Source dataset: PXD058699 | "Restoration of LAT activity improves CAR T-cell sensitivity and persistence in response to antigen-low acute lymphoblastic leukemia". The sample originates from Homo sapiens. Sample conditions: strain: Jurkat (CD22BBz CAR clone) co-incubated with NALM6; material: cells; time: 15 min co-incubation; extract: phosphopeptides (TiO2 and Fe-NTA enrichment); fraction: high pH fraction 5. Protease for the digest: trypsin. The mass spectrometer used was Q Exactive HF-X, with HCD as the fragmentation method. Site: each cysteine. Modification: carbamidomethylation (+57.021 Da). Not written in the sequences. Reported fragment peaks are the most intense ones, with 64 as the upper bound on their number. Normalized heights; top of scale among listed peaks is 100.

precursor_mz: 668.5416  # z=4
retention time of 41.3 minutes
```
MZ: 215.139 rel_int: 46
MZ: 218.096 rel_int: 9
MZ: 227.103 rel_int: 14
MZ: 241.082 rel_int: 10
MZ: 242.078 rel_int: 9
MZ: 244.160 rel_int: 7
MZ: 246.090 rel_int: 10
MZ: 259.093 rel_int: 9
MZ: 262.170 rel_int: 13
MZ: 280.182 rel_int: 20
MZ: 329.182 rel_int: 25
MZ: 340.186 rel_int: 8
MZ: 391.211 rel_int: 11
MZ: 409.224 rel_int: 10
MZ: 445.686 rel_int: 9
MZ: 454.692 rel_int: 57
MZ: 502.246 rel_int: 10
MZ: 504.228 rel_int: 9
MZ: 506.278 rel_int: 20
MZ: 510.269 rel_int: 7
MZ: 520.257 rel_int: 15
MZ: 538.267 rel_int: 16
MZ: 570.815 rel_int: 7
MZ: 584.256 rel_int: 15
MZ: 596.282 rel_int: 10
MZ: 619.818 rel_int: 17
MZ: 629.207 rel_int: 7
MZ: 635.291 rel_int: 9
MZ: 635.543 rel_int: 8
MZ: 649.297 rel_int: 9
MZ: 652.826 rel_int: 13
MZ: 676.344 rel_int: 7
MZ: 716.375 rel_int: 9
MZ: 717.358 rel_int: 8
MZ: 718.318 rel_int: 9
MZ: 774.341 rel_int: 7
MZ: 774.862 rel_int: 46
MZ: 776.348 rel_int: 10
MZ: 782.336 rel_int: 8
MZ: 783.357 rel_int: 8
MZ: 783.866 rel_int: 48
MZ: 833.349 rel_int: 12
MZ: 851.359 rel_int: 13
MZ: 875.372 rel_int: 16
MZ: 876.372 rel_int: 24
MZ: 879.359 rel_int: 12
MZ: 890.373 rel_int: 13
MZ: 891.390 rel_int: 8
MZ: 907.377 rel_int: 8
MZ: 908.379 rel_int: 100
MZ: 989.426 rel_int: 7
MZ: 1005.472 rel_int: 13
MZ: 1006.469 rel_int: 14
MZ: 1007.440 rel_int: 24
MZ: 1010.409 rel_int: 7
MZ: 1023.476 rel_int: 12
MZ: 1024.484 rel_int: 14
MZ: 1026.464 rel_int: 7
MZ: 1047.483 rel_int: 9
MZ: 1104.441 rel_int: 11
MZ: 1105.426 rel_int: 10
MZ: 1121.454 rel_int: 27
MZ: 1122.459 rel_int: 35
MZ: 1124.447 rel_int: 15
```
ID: EEK[+4.0251]ESEDK[+4.0251]PEIEDVGS[+79.9663]DEEEEK[+4.0251]
Certainty: confident, 99%
Modifications: a SILAC label on K3, a SILAC label on K8, phosphorylation on S16 and a SILAC label on K22; Calculated monoisotopic mass: 2670.1346 Da; Intensity explained: 51%; Backbone bonds with an ion: 9 of 21; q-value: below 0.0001; From protein: Heat shock protein HSP 90-alpha (HSP90AA1, P07900); Position in protein: 248-269; Organism: Homo sapiens; Measured neutral mass: 2670.137 Da; Order taken from the database: S5-D7, K8-D13, V14-S16, D17-E18, E21-K22
Peak annotations: y2 +EK[+4.0251] (280.182), y3 +E (409.224), y4 +E (538.267), y6 +DE (782.336), y9 +VGS[+79.9663] (1105.426), b2 +EE (259.093), b3 +K[+4.0251] (391.211), b4 +E (520.257), b7 +SED (851.359), b13(2+) (783.866), y2-H2O (262.170), y5-H2O (649.297), y8-H3PO4 (908.379), y8-H3PO4(2+) (454.692), y9-H3PO4 (1007.440), y9-H3PO4(2+) (504.228), b2-H2O (241.082), b4-H2O (502.246), b6-H2O (718.318), b7-H2O (833.349), b10-H2O(2+) (596.282), b11-H2O(2+) (652.826), b13-H2O(2+) (774.862), internal-PE (227.103), internal-PEI (340.186), internal-PEIED (584.256)